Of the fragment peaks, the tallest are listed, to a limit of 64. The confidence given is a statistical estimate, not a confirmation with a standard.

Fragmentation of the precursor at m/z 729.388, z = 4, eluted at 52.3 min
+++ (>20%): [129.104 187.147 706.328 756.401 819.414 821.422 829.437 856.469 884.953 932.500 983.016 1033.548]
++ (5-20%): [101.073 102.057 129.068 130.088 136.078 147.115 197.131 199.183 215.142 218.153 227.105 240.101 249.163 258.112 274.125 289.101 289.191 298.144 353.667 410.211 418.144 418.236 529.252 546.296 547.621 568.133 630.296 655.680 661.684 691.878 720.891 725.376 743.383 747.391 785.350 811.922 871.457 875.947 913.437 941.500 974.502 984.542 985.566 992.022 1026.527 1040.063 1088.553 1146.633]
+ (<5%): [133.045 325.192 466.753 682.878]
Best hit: YIDHTLLKPEATEEQITILC(+57.02)QEAAK [0.99]
Mods: carbamidomethylation on C20 | Calculated mass: 2913.4794 Da | Bond coverage: 17 of 24 | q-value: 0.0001 | Source protein: Deoxyribose-phosphate aldolase (deoC, A0AAW9JNJ1) | Neutral mass: 2913.523 Da | Stretches of unproven order: Y1-H4, K8-T12
Explained peaks: 819.414 is y7; 706.328 is y6; 884.953 is b15^2; 1033.548 is y9; 932.500 is y8; 983.016 is b17-H2O^2; 856.469 is b7; 187.147 is int(TL-CO); 756.401 is b13^2; 129.104 is y1-H2O; 661.684 is b17^3; 546.296 is y5; 215.142 is int(TL); 101.073 is immonium Q; 410.211 is y7^2; 875.947 is b15-H2O^2; 218.153 is y2; 289.191 is y3; 941.500 is b16^2; 743.383 is b6; 992.022 is b17^2; 197.131 is int(TL-H2O); 102.057 is immonium E; 147.115 is y1; 529.252 is b4; 418.236 is y4; 258.112 is int(EQ); 249.163 is a2; 725.376 is b6-H2O; 298.144 is int(PEA); 811.922 is b14-H2O^2; 691.878 is b12^2; 630.296 is b5; 353.667 is y6^2; 418.144 is int(C(+57.02)QE); 747.391 is b13-H2O^2; 227.105 is int(PE); 547.621 is b14^3; 1146.633 is y10; 130.088 is y1-NH3; 240.101 is int(EQ-H2O); 136.078 is immonium Y; 289.101 is int(C(+57.02)Q); 274.125 is int(LC(+57.02)); 133.045 is immonium C(cam); 466.753 is y8^2; 682.878 is b12-H2O^2

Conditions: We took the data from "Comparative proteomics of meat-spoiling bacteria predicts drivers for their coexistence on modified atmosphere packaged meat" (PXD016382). The digestion used trypsin. The peptide ions were fragmented by HCD; the mass spectrometer was Q Exactive HF-X.